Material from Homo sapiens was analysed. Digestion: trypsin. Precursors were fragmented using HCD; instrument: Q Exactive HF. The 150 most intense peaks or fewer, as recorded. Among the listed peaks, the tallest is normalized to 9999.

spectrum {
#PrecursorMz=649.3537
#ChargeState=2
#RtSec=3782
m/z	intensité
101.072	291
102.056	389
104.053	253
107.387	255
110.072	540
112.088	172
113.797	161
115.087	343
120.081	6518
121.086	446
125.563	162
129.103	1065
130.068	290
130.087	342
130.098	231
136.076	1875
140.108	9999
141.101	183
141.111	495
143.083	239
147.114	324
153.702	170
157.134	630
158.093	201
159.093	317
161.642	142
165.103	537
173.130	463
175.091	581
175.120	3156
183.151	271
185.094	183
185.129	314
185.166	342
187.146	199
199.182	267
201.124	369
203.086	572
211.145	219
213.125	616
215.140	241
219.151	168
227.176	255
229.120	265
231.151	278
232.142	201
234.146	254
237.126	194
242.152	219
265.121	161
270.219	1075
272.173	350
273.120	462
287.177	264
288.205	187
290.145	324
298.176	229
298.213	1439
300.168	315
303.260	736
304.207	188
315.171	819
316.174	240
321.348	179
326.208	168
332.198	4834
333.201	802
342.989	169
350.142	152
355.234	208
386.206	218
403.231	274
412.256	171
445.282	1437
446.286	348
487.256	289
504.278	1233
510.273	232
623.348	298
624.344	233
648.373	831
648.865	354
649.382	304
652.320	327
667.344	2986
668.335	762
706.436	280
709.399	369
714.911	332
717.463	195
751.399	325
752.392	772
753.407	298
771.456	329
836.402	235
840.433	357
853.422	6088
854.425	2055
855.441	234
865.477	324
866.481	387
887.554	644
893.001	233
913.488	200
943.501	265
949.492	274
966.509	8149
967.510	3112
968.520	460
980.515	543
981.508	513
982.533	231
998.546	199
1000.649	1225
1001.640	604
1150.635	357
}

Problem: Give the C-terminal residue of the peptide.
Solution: It is arginine (R).

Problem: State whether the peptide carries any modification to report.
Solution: The answer is yes: propionylation on K2.

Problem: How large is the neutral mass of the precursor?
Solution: Mass (neutral) 1296.693 Da, computed as (m/z − 1.00728) × 2.

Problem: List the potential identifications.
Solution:
  FK[+56.0262]LWYTLDR (probable)

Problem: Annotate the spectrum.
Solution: 112.088 Imm-R-NH3, 120.081 Imm-F, 121.086 Imm-F iso1, 136.076 Imm-Y, 158.093 y1-NH3, 159.093 Imm-W, 175.120 y1, 187.146 int(TL-CO), 201.124 int(LD-CO), 215.140 int(TL), 229.120 int(LD), 237.126 int(YT-CO), 265.121 int(YT), 270.219 int(K[+56.0262]L-CO), 273.120 y2-NH3, 290.145 y2, 298.213 int(K[+56.0262]L), 315.171 b2-NH3, 316.174 b2-NH3 iso1, 332.198 b2, 333.201 b2 iso1, 386.206 y3-NH3, 403.231 y3, 445.282 b3, 446.286 b3 iso1, 487.256 y4-NH3, 504.278 y4, 667.344 y5, 836.402 y6-NH3, 853.422 y6, 854.425 y6 iso1, 966.509 y7, 967.510 y7 iso1, 968.520 y7 iso2, 1150.635 y8

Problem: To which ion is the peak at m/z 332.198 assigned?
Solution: m/z 332.198 corresponds to b2, i.e. the first 2 residues (FK), charge 1+.